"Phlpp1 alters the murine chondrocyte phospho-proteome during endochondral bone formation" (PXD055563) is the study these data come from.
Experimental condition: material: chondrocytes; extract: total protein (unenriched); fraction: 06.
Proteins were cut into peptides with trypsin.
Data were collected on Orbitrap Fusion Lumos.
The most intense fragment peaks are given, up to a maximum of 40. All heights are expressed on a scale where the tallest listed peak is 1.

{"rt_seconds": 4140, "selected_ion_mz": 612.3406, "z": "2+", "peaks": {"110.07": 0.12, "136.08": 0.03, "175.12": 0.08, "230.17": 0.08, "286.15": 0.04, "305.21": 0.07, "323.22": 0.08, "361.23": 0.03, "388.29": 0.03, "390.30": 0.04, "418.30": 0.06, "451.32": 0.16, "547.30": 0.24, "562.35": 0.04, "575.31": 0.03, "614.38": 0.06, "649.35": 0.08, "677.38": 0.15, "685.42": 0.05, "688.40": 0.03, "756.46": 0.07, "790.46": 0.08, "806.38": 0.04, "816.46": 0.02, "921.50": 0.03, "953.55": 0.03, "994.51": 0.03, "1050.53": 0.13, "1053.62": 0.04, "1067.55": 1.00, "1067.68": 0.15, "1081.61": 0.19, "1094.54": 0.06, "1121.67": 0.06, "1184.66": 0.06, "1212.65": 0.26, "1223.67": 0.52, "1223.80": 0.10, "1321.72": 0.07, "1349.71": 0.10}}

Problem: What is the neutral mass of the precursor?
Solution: 1222.667 Da, where the mass equals 2 times (m/z − 1.00728).

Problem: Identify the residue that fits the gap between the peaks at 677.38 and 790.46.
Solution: For a gap of 113.08, the match is leucine or isoleucine (L/I), with residue mass 113.08.

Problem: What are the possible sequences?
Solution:
1. (+304.21)-LGSDLMQR (almost certain, 99%)

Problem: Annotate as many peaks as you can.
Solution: 175.12 y1, 286.15 y2-NH3, 305.21 whole tag, 390.30 a1, 418.30 b1, 547.30 y4, 562.35 b3, 677.38 b4, 790.46 b5, 806.38 y7, 921.50 b6, 1223.67 p